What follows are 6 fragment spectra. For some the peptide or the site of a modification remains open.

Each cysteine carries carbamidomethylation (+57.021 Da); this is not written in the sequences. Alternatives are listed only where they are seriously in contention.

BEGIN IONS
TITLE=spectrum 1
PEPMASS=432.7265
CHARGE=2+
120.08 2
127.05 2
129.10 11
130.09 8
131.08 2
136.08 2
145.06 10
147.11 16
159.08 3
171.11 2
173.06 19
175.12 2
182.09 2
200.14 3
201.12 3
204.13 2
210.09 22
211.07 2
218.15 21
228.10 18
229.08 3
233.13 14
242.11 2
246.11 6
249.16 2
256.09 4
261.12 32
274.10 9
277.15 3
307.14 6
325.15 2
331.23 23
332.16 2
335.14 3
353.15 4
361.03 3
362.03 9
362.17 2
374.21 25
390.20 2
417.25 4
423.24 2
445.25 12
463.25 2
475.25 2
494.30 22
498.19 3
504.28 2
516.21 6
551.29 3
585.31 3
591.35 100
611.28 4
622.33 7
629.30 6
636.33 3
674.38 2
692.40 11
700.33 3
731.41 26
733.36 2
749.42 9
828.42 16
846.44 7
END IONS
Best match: VEFVADGK
Confidence in the match: about even
Also possible: none
Annotation:
ion	m/z
imm F	120.08
y1-H2O	129.10
y1-NH3	130.09
y1	147.11
a2	201.12
y2	204.13
y4	390.20
b4	475.25
y6	636.33
b7-H2O	700.33

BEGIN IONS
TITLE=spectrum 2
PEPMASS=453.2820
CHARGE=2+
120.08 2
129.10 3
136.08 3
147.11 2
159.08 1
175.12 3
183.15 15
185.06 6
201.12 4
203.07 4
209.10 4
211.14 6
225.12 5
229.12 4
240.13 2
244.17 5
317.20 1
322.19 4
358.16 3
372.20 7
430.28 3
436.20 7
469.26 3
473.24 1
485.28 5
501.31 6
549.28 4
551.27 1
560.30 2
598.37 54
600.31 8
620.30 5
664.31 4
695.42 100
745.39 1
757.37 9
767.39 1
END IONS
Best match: PLPPALAAR
Confidence in the match: highly likely
Also possible: PLPAPLAAR [less likely]
Different peptides fit this precursor.
Calculated monoisotopic mass: 904.5494 Da; Mass error: +0.0 ppm; Share of listed intensity explained: 63%; Bond coverage: 6 of 8; Order taken from the database: P1-L2
Annotation for the leading candidate:
ion	m/z
y1	175.12
a2	183.15
b2	211.14
y3	317.20
y4	430.28
y5	501.31
y6	598.37
y7	695.42

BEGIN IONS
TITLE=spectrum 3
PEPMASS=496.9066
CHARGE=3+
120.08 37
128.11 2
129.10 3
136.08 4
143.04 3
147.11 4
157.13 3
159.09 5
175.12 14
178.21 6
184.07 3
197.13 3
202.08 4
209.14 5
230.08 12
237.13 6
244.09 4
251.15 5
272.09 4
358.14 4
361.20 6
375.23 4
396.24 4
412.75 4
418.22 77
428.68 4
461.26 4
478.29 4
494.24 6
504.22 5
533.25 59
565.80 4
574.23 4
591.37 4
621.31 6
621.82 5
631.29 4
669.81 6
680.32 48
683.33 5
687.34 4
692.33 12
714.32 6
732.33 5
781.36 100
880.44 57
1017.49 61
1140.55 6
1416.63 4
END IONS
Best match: no peptide assigned

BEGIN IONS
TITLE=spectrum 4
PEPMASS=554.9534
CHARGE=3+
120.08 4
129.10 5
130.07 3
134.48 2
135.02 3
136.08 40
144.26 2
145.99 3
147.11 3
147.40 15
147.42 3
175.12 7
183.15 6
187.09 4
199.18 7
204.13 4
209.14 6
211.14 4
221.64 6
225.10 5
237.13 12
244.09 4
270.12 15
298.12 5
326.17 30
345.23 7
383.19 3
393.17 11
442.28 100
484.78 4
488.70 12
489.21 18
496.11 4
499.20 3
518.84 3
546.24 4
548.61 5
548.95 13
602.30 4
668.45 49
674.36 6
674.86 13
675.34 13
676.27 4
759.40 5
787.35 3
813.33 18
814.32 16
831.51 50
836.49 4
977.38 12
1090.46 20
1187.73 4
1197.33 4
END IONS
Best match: no confident match

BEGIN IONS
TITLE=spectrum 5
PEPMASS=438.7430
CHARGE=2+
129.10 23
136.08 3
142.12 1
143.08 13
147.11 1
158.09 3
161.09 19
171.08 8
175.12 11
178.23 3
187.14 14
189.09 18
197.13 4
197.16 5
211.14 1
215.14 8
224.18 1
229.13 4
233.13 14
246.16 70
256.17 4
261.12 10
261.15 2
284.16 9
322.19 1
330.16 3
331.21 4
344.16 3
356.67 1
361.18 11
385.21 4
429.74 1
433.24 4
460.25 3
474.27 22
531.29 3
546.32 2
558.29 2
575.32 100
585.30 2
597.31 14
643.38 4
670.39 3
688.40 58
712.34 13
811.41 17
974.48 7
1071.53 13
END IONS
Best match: STITIDAR
Confidence in the match: almost certain
Also possible: none
Calculated monoisotopic mass: 875.4712 Da; Mass error: +0.2 ppm; Share of listed intensity explained: 69%; Bond coverage: 6 of 7; Order taken from the database: S1-T2
Annotation:
ion	m/z
y1-NH3	158.09
a2	161.09
b2-H2O	171.08
y1	175.12
int TI-CO	187.14
b2	189.09
int TI-H2O	197.13
int TI	215.14
y2-NH3	229.13
y2	246.16
b3-H2O	284.16
int TID	330.16
y3-NH3	344.16
y3	361.18
b4-H2O	385.21
prec-H2O++	429.74
y4	474.27
y5-NH3	558.29
y5	575.32
y6-H2O	670.39
y6	688.40

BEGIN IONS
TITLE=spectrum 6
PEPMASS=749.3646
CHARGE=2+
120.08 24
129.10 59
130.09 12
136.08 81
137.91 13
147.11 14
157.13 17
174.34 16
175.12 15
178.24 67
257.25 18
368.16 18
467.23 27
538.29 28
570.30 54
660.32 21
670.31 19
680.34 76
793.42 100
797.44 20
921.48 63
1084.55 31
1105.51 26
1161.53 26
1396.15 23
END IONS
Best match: unassigned

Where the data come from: Organisms in this study: Spodoptera frugiperda and Trichoplusia ni. Enzyme used for proteolysis: trypsin. The software merged each recognised isotope cluster into one peak at charge 1.